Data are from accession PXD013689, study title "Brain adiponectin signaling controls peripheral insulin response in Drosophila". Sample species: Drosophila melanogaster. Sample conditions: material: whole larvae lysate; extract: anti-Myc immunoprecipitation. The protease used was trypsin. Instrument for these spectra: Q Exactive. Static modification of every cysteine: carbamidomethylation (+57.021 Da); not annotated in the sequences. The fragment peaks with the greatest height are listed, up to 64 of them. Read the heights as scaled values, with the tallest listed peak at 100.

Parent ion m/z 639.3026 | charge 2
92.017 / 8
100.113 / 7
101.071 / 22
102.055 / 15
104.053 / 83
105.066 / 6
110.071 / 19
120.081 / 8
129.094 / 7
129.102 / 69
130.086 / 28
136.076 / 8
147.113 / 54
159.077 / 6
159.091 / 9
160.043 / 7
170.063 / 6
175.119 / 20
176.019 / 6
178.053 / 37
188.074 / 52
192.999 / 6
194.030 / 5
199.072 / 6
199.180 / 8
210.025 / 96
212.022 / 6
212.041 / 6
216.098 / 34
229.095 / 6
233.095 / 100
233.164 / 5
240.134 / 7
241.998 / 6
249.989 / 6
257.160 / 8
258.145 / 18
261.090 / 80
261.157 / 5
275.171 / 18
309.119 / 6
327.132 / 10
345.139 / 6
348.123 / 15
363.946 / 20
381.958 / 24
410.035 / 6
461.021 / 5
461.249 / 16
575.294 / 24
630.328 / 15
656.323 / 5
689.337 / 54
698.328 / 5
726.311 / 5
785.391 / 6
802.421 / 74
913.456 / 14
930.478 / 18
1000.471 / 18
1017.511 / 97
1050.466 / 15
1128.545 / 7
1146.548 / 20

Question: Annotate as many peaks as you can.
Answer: 147.11 y1, 275.17 y2, 461.25 y3, 575.29 y4, 689.34 y5, 802.42 y6, 930.48 y7, 1017.51 y8, 1146.55 y9, 261.09 b2, 348.12 b3, 129.10 y1-H2O, 130.09 y1-NH3, 257.16 y2-H2O, 258.15 y2-NH3, 785.39 y6-NH3, 913.46 y7-NH3, 1128.55 y9-H2O, 233.10 a2, 216.10 SQ internal, 229.10 NN internal, 327.13 ESQ-H2O internal, 345.14 ESQ internal, 101.07 imm. Q, 102.06 imm. E, 104.05 imm. M, 159.09 imm. W

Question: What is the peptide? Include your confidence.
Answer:
* MESQLNNWQK | very strong

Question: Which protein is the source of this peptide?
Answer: Tiggrin (Tig, Q9VMD9), residues 849 to 858.

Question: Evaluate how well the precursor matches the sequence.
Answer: With a calculated m/z of 639.3008, the error comes to +2.8 ppm.

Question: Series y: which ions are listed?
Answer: y1, y2, y3, y4, y5, y6, y7, y8 and y9.

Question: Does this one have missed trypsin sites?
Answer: It has none.